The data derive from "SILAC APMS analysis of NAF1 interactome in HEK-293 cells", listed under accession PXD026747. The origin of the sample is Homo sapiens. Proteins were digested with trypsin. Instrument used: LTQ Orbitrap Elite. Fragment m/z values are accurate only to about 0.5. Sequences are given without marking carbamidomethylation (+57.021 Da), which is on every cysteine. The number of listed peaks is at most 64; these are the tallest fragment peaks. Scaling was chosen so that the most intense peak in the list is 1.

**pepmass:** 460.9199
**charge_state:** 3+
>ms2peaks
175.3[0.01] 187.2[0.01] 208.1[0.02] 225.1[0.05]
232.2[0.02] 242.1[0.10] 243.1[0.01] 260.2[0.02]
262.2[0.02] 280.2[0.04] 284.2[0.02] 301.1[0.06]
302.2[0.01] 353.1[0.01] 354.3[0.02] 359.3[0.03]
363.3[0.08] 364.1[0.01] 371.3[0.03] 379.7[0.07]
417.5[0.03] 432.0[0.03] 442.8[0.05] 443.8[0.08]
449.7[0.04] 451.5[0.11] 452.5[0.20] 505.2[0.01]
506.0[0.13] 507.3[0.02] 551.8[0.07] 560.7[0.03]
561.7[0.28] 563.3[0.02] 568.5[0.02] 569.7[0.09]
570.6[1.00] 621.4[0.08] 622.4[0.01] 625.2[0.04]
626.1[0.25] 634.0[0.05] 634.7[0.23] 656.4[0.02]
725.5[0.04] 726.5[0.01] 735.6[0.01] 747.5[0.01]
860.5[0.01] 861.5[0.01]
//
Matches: {"IQEVGEPSK[+4.0251]EEK[+4.0251]": "80%"}
Precursor neutral mass: 1379.738 Da
Fragment matches: 280.2 = y2 | 725.5 = y6 | 363.3 = y6²⁺ | 506.0 = y9²⁺ | 570.6 = y10²⁺ | 634.7 = y11²⁺ | 242.1 = b2 | 371.3 = b3 | 262.2 = y2-H2O | 225.1 = b2-NH3 | 561.7 = y10-H2O²⁺ or y10-NH3²⁺ | 726.5 = y6 iso1